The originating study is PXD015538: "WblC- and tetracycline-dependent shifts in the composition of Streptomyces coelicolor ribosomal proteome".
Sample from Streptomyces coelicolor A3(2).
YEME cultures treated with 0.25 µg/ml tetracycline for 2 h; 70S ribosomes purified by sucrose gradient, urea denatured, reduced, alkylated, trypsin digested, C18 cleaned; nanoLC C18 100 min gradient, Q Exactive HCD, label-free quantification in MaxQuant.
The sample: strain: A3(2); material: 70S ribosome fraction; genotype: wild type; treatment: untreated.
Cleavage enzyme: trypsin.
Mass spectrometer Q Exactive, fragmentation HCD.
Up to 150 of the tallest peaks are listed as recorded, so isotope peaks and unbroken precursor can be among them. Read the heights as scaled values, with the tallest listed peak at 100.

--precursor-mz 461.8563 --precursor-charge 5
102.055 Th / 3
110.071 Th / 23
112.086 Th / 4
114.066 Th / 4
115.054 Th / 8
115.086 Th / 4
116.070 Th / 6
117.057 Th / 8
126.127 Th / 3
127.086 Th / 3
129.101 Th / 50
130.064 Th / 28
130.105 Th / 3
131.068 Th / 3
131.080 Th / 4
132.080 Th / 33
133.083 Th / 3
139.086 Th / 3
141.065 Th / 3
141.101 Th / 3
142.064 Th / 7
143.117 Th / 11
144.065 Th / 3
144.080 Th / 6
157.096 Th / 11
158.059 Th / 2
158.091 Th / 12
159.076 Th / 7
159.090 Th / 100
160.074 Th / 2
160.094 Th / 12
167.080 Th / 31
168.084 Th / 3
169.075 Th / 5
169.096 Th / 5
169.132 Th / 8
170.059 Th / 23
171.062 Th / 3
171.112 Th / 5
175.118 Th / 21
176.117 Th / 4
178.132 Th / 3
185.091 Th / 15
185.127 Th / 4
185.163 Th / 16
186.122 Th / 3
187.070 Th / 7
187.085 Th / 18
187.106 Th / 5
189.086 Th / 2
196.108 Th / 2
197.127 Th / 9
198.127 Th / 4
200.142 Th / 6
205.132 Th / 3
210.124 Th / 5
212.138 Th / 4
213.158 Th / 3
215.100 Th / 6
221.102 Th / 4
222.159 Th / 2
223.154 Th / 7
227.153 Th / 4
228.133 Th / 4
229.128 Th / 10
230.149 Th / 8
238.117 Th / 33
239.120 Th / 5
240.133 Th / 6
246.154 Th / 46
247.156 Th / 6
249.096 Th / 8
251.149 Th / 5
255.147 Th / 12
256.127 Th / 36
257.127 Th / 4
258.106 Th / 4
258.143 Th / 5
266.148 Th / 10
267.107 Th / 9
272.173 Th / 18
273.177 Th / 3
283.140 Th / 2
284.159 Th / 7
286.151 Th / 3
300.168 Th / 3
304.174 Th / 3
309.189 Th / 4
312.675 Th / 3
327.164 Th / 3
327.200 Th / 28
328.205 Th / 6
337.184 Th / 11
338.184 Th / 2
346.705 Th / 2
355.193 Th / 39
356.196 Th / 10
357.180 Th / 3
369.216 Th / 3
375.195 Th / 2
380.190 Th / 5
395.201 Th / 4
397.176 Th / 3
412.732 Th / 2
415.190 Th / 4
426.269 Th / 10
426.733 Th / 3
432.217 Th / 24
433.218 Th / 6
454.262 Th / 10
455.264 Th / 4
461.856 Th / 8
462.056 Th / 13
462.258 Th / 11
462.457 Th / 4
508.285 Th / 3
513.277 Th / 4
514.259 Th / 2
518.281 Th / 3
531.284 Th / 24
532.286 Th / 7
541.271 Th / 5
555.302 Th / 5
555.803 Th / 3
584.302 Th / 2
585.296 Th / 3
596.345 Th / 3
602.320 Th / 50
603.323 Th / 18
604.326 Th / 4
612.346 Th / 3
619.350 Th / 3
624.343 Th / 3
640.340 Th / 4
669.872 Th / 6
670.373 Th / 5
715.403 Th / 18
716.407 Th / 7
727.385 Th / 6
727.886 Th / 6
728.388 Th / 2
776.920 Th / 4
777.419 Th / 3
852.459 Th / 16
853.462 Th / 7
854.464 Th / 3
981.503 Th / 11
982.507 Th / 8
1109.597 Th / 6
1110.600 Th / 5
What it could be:
#1 VPSAVWIVDTKKEHIAVGEAR | very strong
Elemental formula: C104H169N29O30; Source protein: Small ribosomal subunit protein uS2 (rpsB, O31212); Observed mass: 2304.245 Da; Residues the ladder does not order: V1-P2
Ions assigned:
| m/z | ion |
|---|---|
| 159.090 | Imm-W |
| 602.320 | y6 |
| 129.101 | internal VG-CO |
| 246.154 | y2 |
| 355.193 | b4 |
| 256.127 | internal PSA |
| 238.117 | internal PSA-H2O |
| 167.080 | internal PS-H2O |
| 327.200 | a4 |
| 432.217 | y4 |
| 531.284 | y5 |
| 110.071 | Imm-H |
| 175.118 | y1 |
| 603.323 | y6+i |
| 272.173 | internal WI-CO |
| 715.403 | y7 |
| 185.163 | internal IV-CO |
| 852.459 | y8 |
| 185.091 | internal PS |
| 462.056 | prec⁵⁺+i |
| 160.094 | Imm-W+i |
| 158.091 | y1-NH3 |
| 337.184 | b4-H2O |
| 462.258 | prec⁵⁺+2i |
| 981.503 | y9 |
| 157.096 | internal VG |
| 143.117 | internal AV-CO |
| 229.128 | y2-NH3 |
| 426.269 | a5 |
| 356.196 | b4+i |
| 454.262 | b5 |
| 266.148 | y5²⁺ |
| 197.127 | b2 |
| 267.107 | internal EH |
| 230.149 | internal TK |
| 169.132 | a2 |
| 249.096 | internal EH-H2O |
| 982.507 | y9+i |
| 461.856 | prec⁵⁺ |
| 853.462 | y8+i |
| 223.154 | internal HI-CO |
| 159.076 | internal SA |
| 532.286 | y5+i |
| 716.407 | y7+i |
| 284.159 | b3 |
| 187.070 | internal GE |
| 669.872 | y12²⁺ |
| 433.218 | y4+i |
| 1109.597 | y10 |
| 727.886 | y13²⁺+i |
| 328.205 | a4+i |
| 215.100 | internal VD |
| 727.385 | y13²⁺ |
| 240.133 | internal KE-H2O |
| 247.156 | y2+i |
| 251.149 | internal HI |
| 187.106 | internal VD-CO |
| 239.120 | internal PSA-H2O+i |
| 541.271 | internal PSAVW |
| 171.112 | internal AV |
| 670.373 | y12²⁺+i |
| 555.302 | y10²⁺ |
| 1110.600 | y10+i |
| 380.190 | internal EHI |
| 258.143 | internal KE |
| 131.080 | internal SA-CO |
| 212.138 | internal TK-H2O |
| 776.920 | y14²⁺ |
| 462.457 | prec⁵⁺+3i |
| 640.340 | b6 |
| 112.086 | Imm-R-NH3 |
| 185.127 | internal IA |
| 455.264 | b5+i |
| 415.190 | y4-NH3 |
| 604.326 | y6+2i |
| 258.106 | internal GEA |
| 513.277 | y5-H2O |
| 228.133 | internal AVG |
| 395.201 | internal KEH |
| 777.419 | y14²⁺+i |
| 300.168 | internal WI |
| 273.177 | internal WI-CO+i |
| 130.105 | internal VG-CO+i |
| 426.733 | y8²⁺ |
| 619.350 | y11²⁺ |
| 508.285 | internal KEHI |
| 286.151 | internal VW |
| 168.084 | internal PS-H2O+i |
| 213.158 | internal IV |
| 518.281 | y14³⁺ |
| 555.803 | y10²⁺+i |
| 585.296 | y6-NH3 |
| 102.055 | Imm-E |
| 854.464 | y8+2i |
| 141.065 | internal SA-H2O |
| 612.346 | a6 |
| 728.388 | y13²⁺+2i |
| 514.259 | y5-NH3 |
| 338.184 | b4-H2O+i |
| 375.195 | y3 |